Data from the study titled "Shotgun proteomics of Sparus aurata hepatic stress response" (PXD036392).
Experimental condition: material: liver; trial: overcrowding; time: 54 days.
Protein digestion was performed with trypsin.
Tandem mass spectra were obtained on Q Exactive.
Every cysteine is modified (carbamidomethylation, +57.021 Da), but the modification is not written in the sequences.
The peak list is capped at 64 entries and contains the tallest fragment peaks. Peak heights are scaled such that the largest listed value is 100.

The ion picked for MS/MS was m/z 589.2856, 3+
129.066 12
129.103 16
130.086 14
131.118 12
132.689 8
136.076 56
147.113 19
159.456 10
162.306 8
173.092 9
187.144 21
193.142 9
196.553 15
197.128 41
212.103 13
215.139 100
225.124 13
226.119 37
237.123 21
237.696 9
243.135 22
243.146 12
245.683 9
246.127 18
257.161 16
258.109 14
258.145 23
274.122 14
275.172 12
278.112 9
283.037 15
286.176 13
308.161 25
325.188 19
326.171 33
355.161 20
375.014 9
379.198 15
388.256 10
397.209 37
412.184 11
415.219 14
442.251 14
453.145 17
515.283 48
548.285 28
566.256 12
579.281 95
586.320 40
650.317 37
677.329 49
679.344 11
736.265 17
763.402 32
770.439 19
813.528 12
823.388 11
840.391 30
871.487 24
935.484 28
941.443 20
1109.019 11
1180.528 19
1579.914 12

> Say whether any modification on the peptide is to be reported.
No.

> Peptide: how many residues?
15 residues long.

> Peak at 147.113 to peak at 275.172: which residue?
The spacing comes out at 128.059. That corresponds to glutamine (Q), residue mass 128.059.

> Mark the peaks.
129.10 y1-H2O
130.09 y1-NH3
136.08 imm Y
147.11 y1
187.14 a2
197.13 b2-H2O
215.14 b2
257.16 y2-H2O
258.11 EGA internal
258.15 y2-NH3
275.17 y2
325.19 b3-H2O
326.17 b3-NH3
355.16 PQE internal
388.26 y3
412.18 y6-NH3 2+
453.15 YEC internal
548.29 y4
677.33 y5
679.34 b6-H2O
840.39 y6
941.44 y7
1180.53 y10-H2O

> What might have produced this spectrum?
1) ITQPQEGATYECIQK, probability 99%

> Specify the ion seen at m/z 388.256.
Assignment for m/z 388.256: y3, i.e. the last 3 residues (IQK), charge 1+.

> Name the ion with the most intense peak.
The peak at m/z 215.139 belongs to b2, i.e. the first 2 residues (IT), charge 1+.

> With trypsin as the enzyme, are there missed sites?
No site was missed.

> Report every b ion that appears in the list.
b2.